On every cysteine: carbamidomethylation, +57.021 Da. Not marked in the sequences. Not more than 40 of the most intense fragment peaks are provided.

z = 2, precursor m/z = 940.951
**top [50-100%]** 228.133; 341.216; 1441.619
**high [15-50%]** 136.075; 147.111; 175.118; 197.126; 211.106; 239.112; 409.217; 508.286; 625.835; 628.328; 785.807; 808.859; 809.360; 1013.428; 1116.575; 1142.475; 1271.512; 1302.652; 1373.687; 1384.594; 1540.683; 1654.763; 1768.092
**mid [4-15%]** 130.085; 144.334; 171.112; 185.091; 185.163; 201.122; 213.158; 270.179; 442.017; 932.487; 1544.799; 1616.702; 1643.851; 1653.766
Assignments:
175.118  y1
1013.428  y8
1142.475  y9
1271.512  y10
1384.594  y11
1441.619  y12
1540.683  y13
1653.766  y14
228.133  b2
341.216  b3
211.106  b2-NH3
171.112  int. GL
185.163  int. LV-CO
213.158  int. LV
270.179  int. LVG
1654.763  y14 M+1
Peptide: VQLVGLEEESSEFVCR
Confidence: fairly confident, 90%
Share of listed intensity explained: 52% | Bond coverage: 8 of 15 | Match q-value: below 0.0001 | Protein match: DDB1- and CUL4-associated factor 7 (DCAF7, A0A671YCA4) | Taxon: Sparus aurata | Observed mass: 1879.887 Da | Stretches of unproven order: V1-Q2, E9-C15

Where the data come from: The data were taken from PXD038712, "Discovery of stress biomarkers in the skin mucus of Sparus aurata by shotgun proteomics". The sample analysed here came from Sparus aurata. Sample conditions: material: skin mucus; treatment: hypoxia. Proteins were cut into peptides with trypsin. What were the spectra measured on? Q Exactive.